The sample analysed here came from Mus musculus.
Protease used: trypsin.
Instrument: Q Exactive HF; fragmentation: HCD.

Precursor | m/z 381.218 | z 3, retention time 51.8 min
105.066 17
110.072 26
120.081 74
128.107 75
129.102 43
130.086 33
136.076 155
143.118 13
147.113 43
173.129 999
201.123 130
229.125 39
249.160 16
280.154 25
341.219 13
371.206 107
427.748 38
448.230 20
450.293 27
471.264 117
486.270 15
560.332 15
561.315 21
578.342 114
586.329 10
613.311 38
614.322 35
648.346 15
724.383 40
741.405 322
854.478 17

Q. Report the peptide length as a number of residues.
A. Its length is 9 residues.

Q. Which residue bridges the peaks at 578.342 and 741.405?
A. Gap 163.063: tyrosine (Y), residue mass 163.063.

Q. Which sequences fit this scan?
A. SISLYQRFK
Estimated confidence: 99%

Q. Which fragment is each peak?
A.
ion	m/z
y1	147.113
y4	578.342
y5	741.405
y5^2+	371.206
y6^2+	427.748
y7^2+	471.264
b2	201.123
y1-H2O	129.102
y1-NH3	130.086
y4-H2O	560.332
y4-NH3	561.315
y5-NH3	724.383
a2	173.129
int YQR	448.230
imm F	120.081
imm Y	136.076

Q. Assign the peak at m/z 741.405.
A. m/z 741.405 is identified as y5, representing the last 5 residues (YQRFK), charge 1+.

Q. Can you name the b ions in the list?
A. b2.

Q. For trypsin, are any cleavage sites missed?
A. 1 skipped, after R7.

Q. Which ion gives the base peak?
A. The ion a2 accounts for m/z 173.129: the first 2 residues (SI), charge 1+, minus CO.